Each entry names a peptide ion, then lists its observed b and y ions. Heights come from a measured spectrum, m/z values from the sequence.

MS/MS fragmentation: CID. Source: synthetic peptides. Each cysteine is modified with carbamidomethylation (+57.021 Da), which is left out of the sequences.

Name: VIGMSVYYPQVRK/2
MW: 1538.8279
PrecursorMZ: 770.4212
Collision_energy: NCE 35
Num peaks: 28
270.18 9 b3+
303.21 6 y2+
401.22 7 b4+
402.28 2 y3+
477.26 3 y7++
488.25 4 b5+
526.80 4 y8++
530.34 3 y4+
570.31 12 y9++
587.32 5 b6+
627.39 100 y5+
635.83 15 y10++
664.34 89 y11++
697.37 4 b12++
720.89 17 y12++
750.39 9 b7+
790.46 62 y6+
913.45 8 b8+
953.52 77 y7+
1010.50 1 b9+
1052.59 21 y8+
1138.56 1 b10+
1139.62 41 y9+
1237.63 3 b11+
1270.66 2 y10+
1327.68 15 y11+
1393.73 2 b12+
1440.77 1 y12+

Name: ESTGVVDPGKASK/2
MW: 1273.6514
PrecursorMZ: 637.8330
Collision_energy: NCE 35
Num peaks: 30
217.08 1 b2+
234.14 2 y2+
294.18 1 y6++
305.18 3 y3+
318.13 1 b3+
375.15 1 b4+
401.23 1 y8++
433.28 1 y4+
450.76 2 y9++
474.22 6 b5+
479.27 3 y10++
490.30 1 y5+
521.26 4 b11++
529.80 15 y11++
564.78 2 b12++
573.29 10 b6+
573.31 10 y12++
587.35 100 y6+
688.31 21 b7+
702.38 20 y7+
785.37 1 b8+
801.45 35 y8+
842.39 1 b9+
900.51 4 y9+
957.54 6 y10+
970.48 1 b10+
1041.52 2 b11+
1058.58 2 y11+
1128.55 2 b12+
1145.62 1 y12+

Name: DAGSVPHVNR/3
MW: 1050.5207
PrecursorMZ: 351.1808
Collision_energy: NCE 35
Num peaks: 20
145.08 1 y2++
175.12 1 y1+
187.07 12 b2+
244.09 1 b3+
263.15 1 y4++
289.16 1 y2+
311.67 7 y5++
331.12 1 b4+
361.21 3 y6++
382.19 1 b8++
388.23 1 y3+
404.72 8 y7++
430.19 1 b5+
433.24 100 y8++
439.21 1 b9++
468.75 1 y9++
525.29 1 y4+
527.25 1 b6+
622.34 1 y5+
664.30 1 b7+

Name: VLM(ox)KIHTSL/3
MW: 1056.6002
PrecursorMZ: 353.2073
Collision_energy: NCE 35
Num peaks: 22
110.07 1 immonium H
132.10 9 y1+
213.16 15 b2+
219.13 3 y2+
229.12 1 y4++
244.65 1 b4++
285.67 1 y5++
301.19 1 b5++
320.18 6 y3+
360.20 1 b3+
369.72 3 b6++
420.24 5 b7++
423.23 70 y7++
457.24 6 y4+
463.76 58 b8++
479.77 100 y8++
488.29 1 b4+
570.32 1 y5+
601.37 1 b5+
698.42 1 y6+
738.43 1 b6+
845.45 1 y7+

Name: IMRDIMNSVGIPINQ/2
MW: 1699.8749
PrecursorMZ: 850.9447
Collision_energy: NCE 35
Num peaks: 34
245.13 1 b2+
261.12 3 y2+
374.20 1 y3+
401.23 1 b3+
437.72 1 b7++
471.26 57 y4+
481.23 1 b8++
516.26 1 b4+
559.28 1 b10++
584.34 1 y5+
615.82 1 b11++
629.34 2 b5+
641.36 5 y6+
664.35 2 b12++
720.89 18 b13++
728.88 2 y13++
740.43 2 y7+
760.38 4 b6+
777.91 11 b14++
794.40 2 y14++
827.46 5 y8+
874.43 2 b7+
941.51 2 y9+
961.46 2 b8+
1060.53 14 b9+
1072.55 1 y10+
1117.55 2 b10+
1185.63 1 y11+
1230.63 100 b11+
1300.66 1 y12+
1327.69 1 b12+
1440.77 5 b13+
1456.76 1 y13+
1554.81 1 b14+

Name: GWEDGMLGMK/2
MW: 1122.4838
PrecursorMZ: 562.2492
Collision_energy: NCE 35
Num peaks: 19
244.11 40 b2+
278.15 6 y2+
290.15 2 y5++
335.17 14 y3+
373.15 10 b3+
376.18 11 y7++
440.70 11 y8++
448.26 24 y4+
488.18 25 b4+
545.20 100 b5+
579.30 5 y5+
636.32 16 y6+
676.24 17 b6+
751.35 44 y7+
789.32 12 b7+
846.35 7 b8+
880.39 75 y8+
977.39 29 b9+
1066.47 2 y9+

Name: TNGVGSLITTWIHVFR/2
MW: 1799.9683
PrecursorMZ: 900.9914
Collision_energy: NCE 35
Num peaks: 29
273.12 2 b3+
322.19 6 y2+
372.19 7 b4+
421.26 17 y3+
429.21 6 b5+
516.24 3 b6+
530.29 3 y8++
558.31 50 y4+
629.33 14 b7+
643.37 8 y10++
671.40 29 y5+
715.40 18 y12++
742.41 7 b8+
793.45 32 y14++
843.46 9 b9+
850.47 5 y15++
857.48 46 y6+
944.50 8 b10+
958.53 37 y7+
1059.57 100 y8+
1130.58 6 b11+
1172.66 70 y9+
1243.67 7 b12+
1285.74 25 y10+
1372.77 16 y11+
1380.73 25 b13+
1429.80 28 y12+
1479.80 12 b14+
1626.86 14 b15+

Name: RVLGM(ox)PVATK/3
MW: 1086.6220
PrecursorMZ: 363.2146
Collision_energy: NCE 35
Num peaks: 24
147.11 1 y1+
160.10 1 y3++
185.13 1 b3++
209.64 1 y4++
213.64 1 b4++
248.16 1 y2+
256.18 1 b2+
258.16 37 y5++
287.16 100 b5++
319.20 17 y3+
331.68 3 y6++
335.69 1 b6++
369.26 4 b3+
385.22 15 b7++
416.73 1 y8++
418.27 2 y4+
420.74 2 b8++
426.28 36 b4+
471.27 1 b9++
515.32 91 y5+
573.32 18 b5+
662.35 1 y6+
719.38 1 y7+
769.44 1 b7+

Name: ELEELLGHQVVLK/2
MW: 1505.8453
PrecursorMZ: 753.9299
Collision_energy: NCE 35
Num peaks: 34
243.13 5 b2+
260.20 12 y2+
359.27 11 y3+
362.23 1 y6++
372.18 8 b3+
390.74 1 y7++
447.28 1 y8++
458.33 8 y4+
461.24 1 b8++
501.22 6 b4+
503.82 4 y9++
525.27 2 b9++
568.35 16 y10++
574.80 6 b10++
586.39 17 y5+
614.30 16 b5+
624.34 6 b11++
632.87 22 y11++
680.88 2 b12++
689.41 9 y12++
723.45 26 y6+
727.39 14 b6+
780.47 100 y7+
784.41 4 b7+
893.56 63 y8+
921.47 11 b8+
1006.64 19 y9+
1049.53 10 b9+
1135.68 10 y10+
1148.59 20 b10+
1247.66 31 b11+
1264.73 6 y11+
1360.75 23 b12+
1377.81 1 y12+

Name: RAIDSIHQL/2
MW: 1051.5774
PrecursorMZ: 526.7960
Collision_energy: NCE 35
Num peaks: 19
228.15 1 b2+
260.16 6 y2+
272.15 1 b5++
299.17 1 y5++
341.23 1 b3+
397.22 29 y3+
413.23 2 y7++
448.75 3 y8++
456.26 19 b4+
461.25 100 b8++
510.30 4 y4+
543.29 1 b5+
597.34 12 y5+
656.37 19 b6+
712.36 1 y6+
793.43 36 b7+
825.45 1 y7+
896.48 1 y8+
921.49 1 b8+